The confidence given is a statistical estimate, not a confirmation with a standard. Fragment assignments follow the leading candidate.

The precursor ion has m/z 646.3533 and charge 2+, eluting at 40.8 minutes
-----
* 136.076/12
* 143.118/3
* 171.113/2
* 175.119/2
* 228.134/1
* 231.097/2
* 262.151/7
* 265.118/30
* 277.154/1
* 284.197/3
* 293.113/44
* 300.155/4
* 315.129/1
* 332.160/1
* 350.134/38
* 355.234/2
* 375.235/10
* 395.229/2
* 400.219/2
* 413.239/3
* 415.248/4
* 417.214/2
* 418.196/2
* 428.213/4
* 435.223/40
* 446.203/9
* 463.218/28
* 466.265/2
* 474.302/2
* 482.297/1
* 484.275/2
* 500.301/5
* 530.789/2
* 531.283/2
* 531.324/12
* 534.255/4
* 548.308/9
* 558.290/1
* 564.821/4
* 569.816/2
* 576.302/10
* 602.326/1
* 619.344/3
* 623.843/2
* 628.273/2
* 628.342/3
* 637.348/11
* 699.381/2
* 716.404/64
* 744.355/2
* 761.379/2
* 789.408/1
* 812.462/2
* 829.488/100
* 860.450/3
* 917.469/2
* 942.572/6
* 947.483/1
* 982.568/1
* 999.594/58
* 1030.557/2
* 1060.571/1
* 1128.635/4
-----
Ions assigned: 175.119: y1, 262.151: y2, 375.235: y3, 474.302: y4, 531.324: y5, 716.404: y7, 829.488: y8, 415.248: y8++, 942.572: y9, 999.594: y10, 500.301: y10++, 1128.635: y11, 564.821: y11++, 293.113: b2, 350.134: b3, 463.218: b4, 576.302: b5, 761.379: b7, 917.469: b9, 1030.557: b10, 628.342: y6-NH3, 699.381: y7-NH3, 812.462: y8-NH3, 982.568: y10-NH3, 558.290: b5-H2O, 744.355: b7-NH3, 265.118: a2, 435.223: a4, 548.308: a5, 637.348: precursor-H2O++, 143.118: internal GI-CO, 171.113: internal GI, 284.197: internal GIL, 300.155: internal EGI, 355.234: internal GILA, 413.239: internal EGIL, 136.076: immonium Y
Top candidate: YEGILANGVLSR - 0.99
Modified residues: none | Elemental formula: C57H94N16O18 | Bond coverage: 10 of 11 | Measured neutral mass: 1290.692 Da | Residues the ladder does not order: A6-N7

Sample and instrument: Sample conditions: run type: standard. The peptide ions were fragmented by HCD. Origin: chemical peptide synthesis.